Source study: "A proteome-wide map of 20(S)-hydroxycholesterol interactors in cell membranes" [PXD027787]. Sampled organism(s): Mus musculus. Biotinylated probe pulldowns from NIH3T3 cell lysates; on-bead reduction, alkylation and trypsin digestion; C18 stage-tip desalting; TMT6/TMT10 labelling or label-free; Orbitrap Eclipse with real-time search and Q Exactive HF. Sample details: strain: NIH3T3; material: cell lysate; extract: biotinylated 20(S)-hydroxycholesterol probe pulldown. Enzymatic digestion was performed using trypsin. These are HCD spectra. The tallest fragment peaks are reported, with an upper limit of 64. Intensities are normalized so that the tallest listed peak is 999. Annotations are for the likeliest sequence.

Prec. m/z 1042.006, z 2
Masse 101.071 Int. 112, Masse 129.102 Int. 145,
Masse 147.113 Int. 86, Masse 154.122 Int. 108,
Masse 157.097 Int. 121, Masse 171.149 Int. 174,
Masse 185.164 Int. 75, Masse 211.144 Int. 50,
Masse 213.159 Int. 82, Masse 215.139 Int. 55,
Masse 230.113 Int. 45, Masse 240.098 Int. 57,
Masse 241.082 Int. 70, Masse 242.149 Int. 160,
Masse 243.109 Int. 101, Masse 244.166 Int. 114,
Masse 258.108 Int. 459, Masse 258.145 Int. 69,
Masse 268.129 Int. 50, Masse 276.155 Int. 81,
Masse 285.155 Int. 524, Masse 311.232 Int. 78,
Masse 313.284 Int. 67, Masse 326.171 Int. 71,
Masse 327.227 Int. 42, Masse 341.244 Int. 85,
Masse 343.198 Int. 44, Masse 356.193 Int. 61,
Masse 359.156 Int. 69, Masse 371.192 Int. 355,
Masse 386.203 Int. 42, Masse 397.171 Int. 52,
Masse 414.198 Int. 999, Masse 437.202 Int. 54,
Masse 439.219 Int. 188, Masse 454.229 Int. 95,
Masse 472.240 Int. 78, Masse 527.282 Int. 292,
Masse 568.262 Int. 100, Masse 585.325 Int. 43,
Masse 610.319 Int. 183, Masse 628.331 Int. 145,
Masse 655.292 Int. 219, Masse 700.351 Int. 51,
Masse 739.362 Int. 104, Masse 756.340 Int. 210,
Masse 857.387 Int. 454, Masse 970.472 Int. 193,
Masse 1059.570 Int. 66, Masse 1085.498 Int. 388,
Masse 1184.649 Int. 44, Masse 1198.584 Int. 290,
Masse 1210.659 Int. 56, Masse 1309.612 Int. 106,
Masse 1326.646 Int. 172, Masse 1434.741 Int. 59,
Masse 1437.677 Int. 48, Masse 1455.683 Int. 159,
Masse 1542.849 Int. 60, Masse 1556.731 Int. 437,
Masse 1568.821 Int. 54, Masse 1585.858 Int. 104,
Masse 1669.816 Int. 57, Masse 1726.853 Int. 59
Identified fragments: 147.113: y1, 276.155: y2, 439.219: y3, 568.262: y4, 655.292: y5, 756.340: y6, 857.387: y7, 970.472: y8, 1085.498: y9, 1198.584: y10, 1326.646: y11, 1455.683: y12, 1556.731: y13, 1669.816: y14, 157.097: b1, 285.155: b2, 414.198: b3, 527.282: b4, 628.331: b5, 258.145: y2-H2O, 1309.612: y11-NH3, 1437.677: y12-H2O, 268.129: b2-NH3, 397.171: b3-NH3, 610.319: b5-H2O, 739.362: b6-H2O, 129.102: a1, 386.203: a3, 215.139: IT internal, 230.113: QE-CO internal, 240.098: QE-H2O internal, 242.149: QL internal, 258.108: QE internal, 359.156: TEQ internal, 371.192: QEI internal, 472.240: QEIT internal, 101.071: Imm-Q
What it could be:
* [Carbamyl]-IQEITEQLDITTSEYEK (85%)
Elemental formula: C89H143N21O36
Monoisotopic mass: 2082.0005 Da
Matched intensity: 79%
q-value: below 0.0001
Neutral mass: 2081.997 Da
Order taken from the database: none